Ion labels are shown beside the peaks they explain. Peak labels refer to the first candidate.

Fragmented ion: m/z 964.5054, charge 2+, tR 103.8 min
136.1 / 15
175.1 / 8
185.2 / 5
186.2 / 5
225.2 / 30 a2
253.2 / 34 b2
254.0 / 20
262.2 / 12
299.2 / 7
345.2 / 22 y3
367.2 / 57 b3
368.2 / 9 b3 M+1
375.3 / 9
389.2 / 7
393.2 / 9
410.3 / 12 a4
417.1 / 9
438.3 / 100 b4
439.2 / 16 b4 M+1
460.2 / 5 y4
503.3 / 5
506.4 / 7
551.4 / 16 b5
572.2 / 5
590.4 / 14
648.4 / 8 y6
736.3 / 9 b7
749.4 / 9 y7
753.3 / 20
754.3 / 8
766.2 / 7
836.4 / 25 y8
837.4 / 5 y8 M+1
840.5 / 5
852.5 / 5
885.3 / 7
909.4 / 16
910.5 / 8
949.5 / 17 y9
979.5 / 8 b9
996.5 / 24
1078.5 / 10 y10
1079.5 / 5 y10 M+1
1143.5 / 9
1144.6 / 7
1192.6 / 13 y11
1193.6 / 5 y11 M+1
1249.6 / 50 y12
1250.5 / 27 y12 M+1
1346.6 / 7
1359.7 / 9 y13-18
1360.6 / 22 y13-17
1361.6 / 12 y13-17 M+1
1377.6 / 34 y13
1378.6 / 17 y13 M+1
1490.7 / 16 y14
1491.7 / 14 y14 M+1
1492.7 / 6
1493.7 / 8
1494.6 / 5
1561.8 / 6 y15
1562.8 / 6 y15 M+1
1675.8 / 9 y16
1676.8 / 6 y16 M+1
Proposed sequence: (+26.02)-ILNALQGNEISTSTDPTK (0.90)
PTMs: an acetaldehyde adduct on the N-terminus; Error: +3.3 ppm; Cleavages seen: 13 of 17; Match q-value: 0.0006

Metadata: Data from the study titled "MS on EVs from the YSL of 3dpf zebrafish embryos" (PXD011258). The sample material stems from Danio rerio. Sample details: material: extracellular vesicles. Digest: trypsin. Fragment spectra were generated by HCD and measured on LTQ Orbitrap. The fragment scans are low resolution (about ±0.5 m/z).